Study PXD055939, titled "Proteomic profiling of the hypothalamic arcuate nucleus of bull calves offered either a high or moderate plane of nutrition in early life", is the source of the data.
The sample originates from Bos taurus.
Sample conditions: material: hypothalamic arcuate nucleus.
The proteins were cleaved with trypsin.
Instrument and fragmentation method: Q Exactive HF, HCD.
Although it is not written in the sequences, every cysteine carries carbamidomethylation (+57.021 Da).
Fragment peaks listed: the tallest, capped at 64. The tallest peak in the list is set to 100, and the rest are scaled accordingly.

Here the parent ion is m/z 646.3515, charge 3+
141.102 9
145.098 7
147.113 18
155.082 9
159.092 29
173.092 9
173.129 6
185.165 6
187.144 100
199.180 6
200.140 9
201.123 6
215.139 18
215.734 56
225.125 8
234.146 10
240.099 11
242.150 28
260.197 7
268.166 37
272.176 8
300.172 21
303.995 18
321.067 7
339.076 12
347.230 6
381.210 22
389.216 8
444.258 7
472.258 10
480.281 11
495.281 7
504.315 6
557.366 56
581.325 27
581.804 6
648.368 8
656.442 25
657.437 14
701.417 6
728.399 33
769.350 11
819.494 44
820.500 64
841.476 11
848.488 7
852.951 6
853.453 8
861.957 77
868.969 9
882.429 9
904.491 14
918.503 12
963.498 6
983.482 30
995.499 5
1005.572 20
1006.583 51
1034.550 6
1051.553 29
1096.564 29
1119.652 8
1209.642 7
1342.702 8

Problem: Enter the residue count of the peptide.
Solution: The peptide is 17 residues long.

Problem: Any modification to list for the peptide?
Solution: No modifications to list.

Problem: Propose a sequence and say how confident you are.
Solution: TLGVRPEDDLLFTVFSK (very high, 99%)

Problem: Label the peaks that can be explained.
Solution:
* 147.113 = y1
* 234.146 = y2
* 381.210 = y3
* 480.281 = y4
* 581.325 = y5
* 728.399 = y6
* 841.476 = y7
* 861.957 = y15^2
* 918.503 = y16^2
* 215.139 = b2
* 983.482 = b9
* 1096.564 = b10
* 1209.642 = b11
* 852.951 = y15-H2O^2
* 853.453 = y15-NH3^2
* 187.144 = a2
Likely co-fragmented peptide: ATLWYVPLSLK, charge 2, m/z 645.88; its peaks: b2 173.092, y2 260.197, y3 347.230, b4 472.258, y5 557.366, y7 819.494, y8 1005.572